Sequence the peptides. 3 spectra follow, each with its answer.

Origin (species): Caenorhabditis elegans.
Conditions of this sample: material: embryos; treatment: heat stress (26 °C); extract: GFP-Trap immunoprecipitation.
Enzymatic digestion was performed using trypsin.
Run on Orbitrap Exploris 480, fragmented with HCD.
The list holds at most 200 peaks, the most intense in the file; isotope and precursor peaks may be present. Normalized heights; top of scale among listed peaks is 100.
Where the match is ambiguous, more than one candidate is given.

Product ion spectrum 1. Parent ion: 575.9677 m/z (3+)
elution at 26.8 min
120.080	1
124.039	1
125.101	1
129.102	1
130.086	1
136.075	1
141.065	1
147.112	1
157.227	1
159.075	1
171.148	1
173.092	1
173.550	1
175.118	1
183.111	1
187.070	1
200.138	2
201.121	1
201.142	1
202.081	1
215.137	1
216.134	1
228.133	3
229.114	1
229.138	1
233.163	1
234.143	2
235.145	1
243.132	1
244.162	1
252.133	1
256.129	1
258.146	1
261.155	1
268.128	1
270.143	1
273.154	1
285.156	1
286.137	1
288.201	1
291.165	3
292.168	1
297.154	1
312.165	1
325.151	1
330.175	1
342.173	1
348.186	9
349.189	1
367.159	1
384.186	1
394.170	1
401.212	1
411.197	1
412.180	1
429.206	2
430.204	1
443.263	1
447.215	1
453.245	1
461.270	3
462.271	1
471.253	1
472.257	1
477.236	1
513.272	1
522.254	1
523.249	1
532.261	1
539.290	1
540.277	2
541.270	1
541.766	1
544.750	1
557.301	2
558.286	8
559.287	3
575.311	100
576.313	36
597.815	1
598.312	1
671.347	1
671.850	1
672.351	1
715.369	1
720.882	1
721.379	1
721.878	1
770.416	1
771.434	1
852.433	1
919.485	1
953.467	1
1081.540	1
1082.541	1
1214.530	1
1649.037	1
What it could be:
  GEVVFIGATHDAERPK | 90%
Chemical formula: C76H120N22O24 | Explained intensity: 6% | Backbone bonds with an ion: 10 of 15 | Species: Caenorhabditis elegans | Stretches of unproven order: G1-E2, G7-A8, D11-R14
Ions assigned:
y1	147.112
y2	244.162
y6	715.369
y7	852.433
y8	953.467
y8(2+)	477.236
y10	1081.540
y10(2+)	541.270
y11(2+)	597.815
y12(2+)	671.347
y13(2+)	720.882
y14(2+)	770.416
b2	187.070
b3	286.137
y1-18	129.102
y1-17	130.086
y10-18(2+)	532.261
b3-18	268.128
a2	159.075
a3	258.146
imm F	120.080
y11(2+) 13C	598.312
y12(2+) 13C	671.850
y12(2+) 13C2	672.351
y13(2+) 13C	721.379
y13(2+) 13C2	721.878
y10 13C	1082.541

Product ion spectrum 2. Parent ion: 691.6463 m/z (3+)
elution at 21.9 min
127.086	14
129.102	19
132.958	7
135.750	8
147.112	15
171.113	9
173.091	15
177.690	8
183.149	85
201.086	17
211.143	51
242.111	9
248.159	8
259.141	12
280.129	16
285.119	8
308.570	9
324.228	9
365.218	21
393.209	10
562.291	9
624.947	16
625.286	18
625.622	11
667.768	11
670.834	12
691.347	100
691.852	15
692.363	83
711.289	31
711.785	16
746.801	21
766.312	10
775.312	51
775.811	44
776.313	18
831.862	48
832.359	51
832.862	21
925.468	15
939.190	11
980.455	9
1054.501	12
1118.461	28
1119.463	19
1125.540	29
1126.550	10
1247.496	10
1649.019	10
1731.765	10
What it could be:
  EAPIIGASSESEDDHADTTK | 99%
Chemical formula: C84H133N23O38 | Explained intensity: 62% | Backbone bonds with an ion: 10 of 19 | Species: Caenorhabditis elegans | Stretches of unproven order: E1-A2, P3-I4, S11-T18
Ions assigned:
y1	147.112
y2	248.159
y10	1118.461
y11	1247.496
y12(2+)	667.768
y13(2+)	711.289
y14(2+)	746.801
y15(2+)	775.312
y16(2+)	831.862
y18(3+)	624.947
b2	201.086
y1-18	129.102
y15-18(2+)	766.312
b3-18	280.129
b4-18	393.209
a2	173.091
internal IG	171.113
internal PI-28	183.149
internal PI	211.143
internal PII	324.228
y18(3+) 13C	625.286
y18(3+) 13C2	625.622
y13(2+) 13C	711.785
y15(2+) 13C	775.811
y15(2+) 13C2	776.313
y16(2+) 13C	832.359
y16(2+) 13C2	832.862
y10 13C	1119.463

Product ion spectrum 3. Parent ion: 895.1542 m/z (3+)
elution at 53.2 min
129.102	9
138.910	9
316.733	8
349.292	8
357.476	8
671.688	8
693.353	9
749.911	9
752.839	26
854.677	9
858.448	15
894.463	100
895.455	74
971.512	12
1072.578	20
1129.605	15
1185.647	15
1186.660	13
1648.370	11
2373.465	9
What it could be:
  KNPAQTTQLFQQLITINNQNLQK | 90%
Chemical formula: C117H195N35O37 | Explained intensity: 30% | Backbone bonds with an ion: 6 of 22 | Species: Caenorhabditis elegans | Stretches of unproven order: K1-F10, N17-K23
Ions assigned:
y7	858.448
y8	971.512
y9	1072.578
y10	1185.647
b10	1129.605
b12(2+)	693.353
b13(2+)	749.911
y1-18	129.102
y10 13C	1186.660